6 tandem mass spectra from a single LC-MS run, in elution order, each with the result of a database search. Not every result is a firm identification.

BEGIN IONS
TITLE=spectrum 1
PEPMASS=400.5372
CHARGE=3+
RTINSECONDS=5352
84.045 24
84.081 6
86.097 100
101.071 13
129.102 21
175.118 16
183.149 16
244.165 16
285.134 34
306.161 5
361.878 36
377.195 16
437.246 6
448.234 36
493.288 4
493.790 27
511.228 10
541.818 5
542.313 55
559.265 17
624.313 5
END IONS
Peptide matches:
1. FHPELQAAMR | 99%
Ion assignments: [(175.118, "y(1)"), (306.161, "y(2)"), (377.195, "y(3)"), (448.234, "y(4)"), (285.134, "b(2)"), (511.228, "b(4)"), (624.313, "b(5)"), (559.265, "y(5)-NH3"), (84.045, "imm(E-H2O)"), (86.097, "imm(L/I)"), (101.071, "imm(Q)")]

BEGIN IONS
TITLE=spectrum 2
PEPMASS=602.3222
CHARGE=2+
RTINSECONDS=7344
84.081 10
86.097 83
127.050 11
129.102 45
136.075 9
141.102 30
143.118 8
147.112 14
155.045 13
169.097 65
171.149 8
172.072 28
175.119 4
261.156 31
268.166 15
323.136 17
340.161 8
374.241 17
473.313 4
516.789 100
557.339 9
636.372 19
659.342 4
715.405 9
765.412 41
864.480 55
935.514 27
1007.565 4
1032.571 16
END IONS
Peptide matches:
1. GNPAVEYVLNK | 99%
Ion assignments: [(147.112, "y(1)"), (261.156, "y(2)"), (374.241, "y(3)"), (473.313, "y(4)"), (636.372, "y(5)"), (765.412, "y(6)"), (864.480, "y(7)"), (935.514, "y(8)"), (1032.571, "y(9)"), (516.789, "y(9) 2+"), (172.072, "b(2)"), (340.161, "b(4)"), (129.102, "y(1)-H2O"), (155.045, "b(2)-NH3"), (323.136, "b(4)-NH3"), (141.102, "internal-PA-CO"), (169.097, "internal-PA"), (268.166, "internal-PAV"), (659.342, "internal-PAVEYV"), (84.081, "imm(K-NH3)"), (86.097, "imm(L/I)"), (136.075, "imm(Y)")]

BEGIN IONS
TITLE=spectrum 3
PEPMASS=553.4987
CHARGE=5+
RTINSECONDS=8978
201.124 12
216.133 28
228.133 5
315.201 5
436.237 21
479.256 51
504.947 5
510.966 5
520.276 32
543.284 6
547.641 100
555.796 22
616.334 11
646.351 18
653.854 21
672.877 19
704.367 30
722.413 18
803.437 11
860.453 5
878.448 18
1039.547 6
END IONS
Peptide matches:
1. SLVSLFAGKDEPAAAPVAPAAEKPAAER | 60%
Ion assignments: [(543.284, "y(5)"), (436.237, "y(8) 2+"), (1039.547, "y(10)"), (520.276, "y(10) 2+"), (555.796, "y(11) 2+"), (653.854, "y(13) 2+"), (201.124, "b(2)")]

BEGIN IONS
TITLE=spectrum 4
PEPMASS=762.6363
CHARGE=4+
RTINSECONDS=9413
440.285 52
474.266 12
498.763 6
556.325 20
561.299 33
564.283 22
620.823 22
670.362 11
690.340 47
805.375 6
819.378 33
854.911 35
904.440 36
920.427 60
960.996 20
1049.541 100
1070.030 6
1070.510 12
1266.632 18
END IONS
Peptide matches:
1. RGDKVPANASMLVVDDSDKPAMLEGIYR | 90%
Ion assignments: [(1049.541, "y(9)"), (690.340, "y(12) 2+"), (805.375, "y(14) 2+"), (854.911, "y(15) 2+"), (904.440, "y(16) 2+"), (960.996, "y(17) 2+"), (1070.030, "y(19) 2+"), (556.325, "b(5)"), (498.763, "b(10) 2+"), (564.283, "b(11) 2+"), (620.823, "b(12) 2+"), (670.362, "b(13) 2+")]

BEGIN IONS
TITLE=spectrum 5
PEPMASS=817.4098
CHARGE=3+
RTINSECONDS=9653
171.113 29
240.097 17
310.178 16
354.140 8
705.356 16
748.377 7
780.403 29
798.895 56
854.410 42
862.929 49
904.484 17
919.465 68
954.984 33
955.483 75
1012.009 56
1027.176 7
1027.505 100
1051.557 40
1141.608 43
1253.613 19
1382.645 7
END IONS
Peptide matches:
1. GLEQNALQTLEGTDTVGGRAEYK | 99%
Ion assignments: [(310.178, "y(2)"), (780.403, "y(7)"), (1253.613, "y(12)"), (1382.645, "y(13)"), (748.377, "y(14) 2+"), (798.895, "y(15) 2+"), (862.929, "y(16) 2+"), (919.465, "y(17) 2+"), (954.984, "y(18) 2+"), (1012.009, "y(19) 2+"), (171.113, "b(2)"), (955.483, "b(9)"), (705.356, "y(6)-H2O"), (854.410, "y(16)-NH3 2+"), (1051.557, "b(10)-NH3")]

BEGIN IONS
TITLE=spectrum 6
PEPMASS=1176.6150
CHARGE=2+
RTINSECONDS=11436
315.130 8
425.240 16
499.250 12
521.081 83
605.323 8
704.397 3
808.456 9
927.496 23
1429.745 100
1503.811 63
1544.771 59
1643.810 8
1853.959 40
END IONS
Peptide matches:
1. AIGEQPLVDPQGGC[+57.0215]LIVTEISR | 90%
Ion assignments: [(605.323, "y(5)"), (704.397, "y(6)"), (1429.745, "y(13)"), (1544.771, "y(14)"), (1853.959, "y(17)"), (927.496, "y(17) 2+"), (499.250, "b(5)"), (808.456, "b(8)"), (315.130, "internal-GEQ"), (425.240, "internal-PLVD")]

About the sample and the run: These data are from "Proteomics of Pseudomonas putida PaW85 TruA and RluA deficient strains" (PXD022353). The sample under study is from Pseudomonas putida KT2440. Experimental condition: strain: PaW85 (KT2440 isogenic); material: whole cells; genotype: wild type; medium: M9 glucose + casamino acids; time: mid-log phase. The sample was digested using trypsin. Run on LTQ Orbitrap XL.